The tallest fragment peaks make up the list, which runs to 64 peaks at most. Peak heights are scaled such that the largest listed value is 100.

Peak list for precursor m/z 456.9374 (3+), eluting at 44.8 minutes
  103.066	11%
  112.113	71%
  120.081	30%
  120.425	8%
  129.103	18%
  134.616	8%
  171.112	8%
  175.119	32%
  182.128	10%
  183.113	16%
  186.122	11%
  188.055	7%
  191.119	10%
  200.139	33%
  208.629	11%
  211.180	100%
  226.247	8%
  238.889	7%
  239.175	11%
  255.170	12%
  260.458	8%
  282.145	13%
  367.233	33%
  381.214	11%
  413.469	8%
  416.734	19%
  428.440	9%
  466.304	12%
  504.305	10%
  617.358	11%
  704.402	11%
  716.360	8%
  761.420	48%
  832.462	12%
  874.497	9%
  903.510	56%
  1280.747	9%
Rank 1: [Delta:H(2)C(2)]-VIQVAAGSSNLKR [fairly high]
Precursor mass error: +1.4 ppm; Explained intensity: 55%; Bond coverage: 7 of 12; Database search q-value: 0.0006; Source protein: Aldehyde dehydrogenase, mitochondrial (ALDH2, P05091); Protein positions: 269-281; Organism: Homo sapiens; Precursor neutral mass: 1367.790 Da; Residues whose order the peaks leave open: V1-I2, S8-K12
Interpreted peaks: {"175.119": "y1", "704.402": "y6", "761.420": "y7", "381.214": "y7++", "832.462": "y8", "416.734": "y8++", "903.510": "y9", "239.175": "b2", "367.233": "b3", "466.304": "b4", "200.139": "y3-NH3++", "211.180": "a2", "171.112": "int VA"}

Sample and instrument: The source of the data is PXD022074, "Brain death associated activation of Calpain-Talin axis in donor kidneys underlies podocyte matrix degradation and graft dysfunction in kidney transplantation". Material from Homo sapiens was analysed. Conditions of this sample: run type: fraction series; material: kidney cortex biopsy, pooled; fraction: gel slice 13. The peptides come from proteins digested with trypsin. The instrument in this experiment was Q Exactive HF.